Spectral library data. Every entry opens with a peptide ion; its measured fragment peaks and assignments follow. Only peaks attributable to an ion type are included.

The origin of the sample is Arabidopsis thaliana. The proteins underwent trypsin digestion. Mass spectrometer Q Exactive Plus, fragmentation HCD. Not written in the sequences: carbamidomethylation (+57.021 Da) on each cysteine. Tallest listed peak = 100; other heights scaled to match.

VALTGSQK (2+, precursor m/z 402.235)
129.102 -> 100 y(1)-H2O
258.144 -> 57 y(2)-NH3
147.113 -> 44 y(1)
143.118 -> 38 a(2)
130.086 -> 33 y(1)-NH3
171.113 -> 28 b(2)
101.071 -> 22 Imm-Q
520.273 -> 22 y(5)
257.161 -> 15 y(2)-H2O
633.353 -> 15 y(6)
704.388 -> 14 y(7)
275.171 -> 14 y(2)
419.225 -> 13 y(4)
362.203 -> 6 y(3)
273.119 -> 6 int(GSQ)
Probability correct: 99%